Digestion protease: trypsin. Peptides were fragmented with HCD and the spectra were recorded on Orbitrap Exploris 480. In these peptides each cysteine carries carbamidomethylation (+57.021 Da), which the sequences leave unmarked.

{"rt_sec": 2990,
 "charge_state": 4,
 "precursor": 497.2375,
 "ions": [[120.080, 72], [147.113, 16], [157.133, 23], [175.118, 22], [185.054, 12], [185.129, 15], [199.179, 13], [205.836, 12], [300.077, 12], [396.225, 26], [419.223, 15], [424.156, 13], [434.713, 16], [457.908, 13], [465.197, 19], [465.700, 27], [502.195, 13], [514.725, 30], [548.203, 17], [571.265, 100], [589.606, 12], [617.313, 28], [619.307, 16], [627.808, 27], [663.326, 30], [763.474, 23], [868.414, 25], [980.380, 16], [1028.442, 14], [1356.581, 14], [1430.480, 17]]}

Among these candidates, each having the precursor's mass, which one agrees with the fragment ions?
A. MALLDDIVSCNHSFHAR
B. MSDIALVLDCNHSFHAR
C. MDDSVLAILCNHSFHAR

The answer is MDDSVLAILCNHSFHAR, option C. How many b and y ions match? 6 for A, 6 for B and 10 for C.

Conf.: 99%
Marked peaks:
175.118 y1
617.313 y5
868.414 y7
434.713 y7++
1028.442 y8
514.725 y8++
571.265 y9++
627.808 y10++
663.326 y11++
548.203 b5
157.133 internal LA-CO
185.129 internal LA
120.080 imm. F